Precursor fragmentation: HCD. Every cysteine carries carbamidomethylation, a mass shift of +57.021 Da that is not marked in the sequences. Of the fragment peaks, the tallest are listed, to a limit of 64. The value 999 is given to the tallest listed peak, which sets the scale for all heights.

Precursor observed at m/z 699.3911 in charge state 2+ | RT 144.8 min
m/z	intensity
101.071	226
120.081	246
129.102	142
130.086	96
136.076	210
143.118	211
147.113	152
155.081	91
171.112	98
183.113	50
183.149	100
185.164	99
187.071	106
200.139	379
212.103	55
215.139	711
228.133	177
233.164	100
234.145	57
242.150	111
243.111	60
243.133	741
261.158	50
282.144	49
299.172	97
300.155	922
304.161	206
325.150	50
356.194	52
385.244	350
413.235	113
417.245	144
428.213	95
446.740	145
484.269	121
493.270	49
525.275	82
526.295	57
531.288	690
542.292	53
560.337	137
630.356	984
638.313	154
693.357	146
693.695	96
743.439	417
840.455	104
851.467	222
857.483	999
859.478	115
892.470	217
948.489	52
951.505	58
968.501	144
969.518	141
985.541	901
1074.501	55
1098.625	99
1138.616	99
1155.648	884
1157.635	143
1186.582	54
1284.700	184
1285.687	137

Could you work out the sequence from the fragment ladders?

Precursor record: m/z 699.3911 | charge 2+ | neutral mass 1396.768 Da.

y ladder, starting at 19.018 for water plus a proton, read from the C-terminus:
y2 304.161: +285.143 = possibly E + R, or V + W (order not shown)
y3 417.245: +113.084 = L/I
y4 531.288: +114.043 = N
y5 630.356: +99.068 = V
y6 743.439: +113.083 = L/I
y7 857.483: +114.044 = N
y8 985.541: +128.058 = Q
y9 1098.625: +113.084 = L/I
y10 1155.648: +57.023 = G
y11 1284.700: +129.052 = E
Last y -> MH+ (whole peptide): 113.07 = L/I

b ions: N-terminus first, starting mass one proton (1.007):
b2 243.133: +242.126 = possibly E + L/I, or K + N (order not shown)
b3 300.155: +57.022 = G
b4 413.235: +113.080 = L/I

Partial sequence: LEGLQNLVNL<285.143>. L is written for L/I.

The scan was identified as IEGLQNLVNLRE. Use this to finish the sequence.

RE accounts for the 285.143 gap (calc. 285.144).
Its calculated mass is 1396.767 Da, and the precursor gives 1396.768.

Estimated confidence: 99%
Labelled peaks: y7+ at 857.483; y5+ at 630.356; b3+ at 300.155; y8+ at 985.541; y10+ at 1155.648; b2+ at 243.133; a2+ at 215.139; y4+ at 531.288; y6+ at 743.439; NL-CO internal at 200.139; a4+ at 385.244; Imm-Q at 101.071; GL-CO internal at 143.118; y2+ at 304.161; y11+ at 1284.700; NL internal at 228.133; b6-NH3+ at 638.313; y3+ at 417.245; y8-H2O++ at 484.269; b4+ at 413.235; LQ internal at 242.150; EG internal at 187.071; y7-NH3+ at 840.455; y9+ at 1098.625; y10-NH3+ at 1138.616; GL internal at 171.112; GLQ internal at 299.172; EGLQ internal at 428.213; QN internal at 243.111; LQN internal at 356.194; y8++ at 493.270; b3-H2O+ at 282.144